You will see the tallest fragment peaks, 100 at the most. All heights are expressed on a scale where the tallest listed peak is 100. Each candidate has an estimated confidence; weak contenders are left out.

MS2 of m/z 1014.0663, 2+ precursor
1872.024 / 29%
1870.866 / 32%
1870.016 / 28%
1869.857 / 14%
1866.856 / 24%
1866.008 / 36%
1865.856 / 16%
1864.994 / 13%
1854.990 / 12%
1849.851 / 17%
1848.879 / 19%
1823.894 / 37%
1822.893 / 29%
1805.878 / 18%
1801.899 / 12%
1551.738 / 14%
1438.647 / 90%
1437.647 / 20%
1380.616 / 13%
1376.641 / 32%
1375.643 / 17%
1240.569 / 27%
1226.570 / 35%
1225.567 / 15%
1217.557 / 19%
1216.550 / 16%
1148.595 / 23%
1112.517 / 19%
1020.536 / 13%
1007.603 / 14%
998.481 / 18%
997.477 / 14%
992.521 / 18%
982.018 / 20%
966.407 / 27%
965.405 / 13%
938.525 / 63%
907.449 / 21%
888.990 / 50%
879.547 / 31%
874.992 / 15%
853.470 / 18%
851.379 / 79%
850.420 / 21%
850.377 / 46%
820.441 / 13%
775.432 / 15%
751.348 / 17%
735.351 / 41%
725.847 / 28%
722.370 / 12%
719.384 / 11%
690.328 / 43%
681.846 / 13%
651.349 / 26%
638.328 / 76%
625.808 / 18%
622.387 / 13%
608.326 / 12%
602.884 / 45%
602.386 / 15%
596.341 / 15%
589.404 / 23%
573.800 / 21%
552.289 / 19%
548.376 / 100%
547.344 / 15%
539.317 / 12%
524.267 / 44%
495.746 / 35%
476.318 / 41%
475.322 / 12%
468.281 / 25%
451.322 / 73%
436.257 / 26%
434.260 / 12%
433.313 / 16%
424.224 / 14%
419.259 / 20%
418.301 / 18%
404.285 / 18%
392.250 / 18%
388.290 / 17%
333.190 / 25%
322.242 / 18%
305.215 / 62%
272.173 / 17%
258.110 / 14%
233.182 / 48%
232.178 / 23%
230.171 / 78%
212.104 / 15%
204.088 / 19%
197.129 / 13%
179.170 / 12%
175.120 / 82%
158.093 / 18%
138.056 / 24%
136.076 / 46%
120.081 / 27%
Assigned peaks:
y1-NH3 158.093
y1 175.120
tag ion 305.215
b1 392.250
b3 608.326
b4 722.370
y8 879.547
b6 907.449
y9 1007.603
b7 1020.536
b8 1148.595
Putative peptide: [+304.2071]-SSENANIQPNPGLILR
Probability: 0.90
Runners-up: none
Mods: a TMTpro tag on the N-terminus
Error: +2.4 ppm
From protein: Mediator of RNA polymerase II transcription subunit 24 (Med24, Q99K74)
Residues the ladder does not order: S2-E3, A5-N6, P9-L15

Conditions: Organism(s): Mus musculus. Sample details: run type: fraction series; material: hippocampus; fraction: 40. The protein sample was treated with trypsin for digestion. Instrument used: Orbitrap Exploris 480. Fragmentation used: HCD.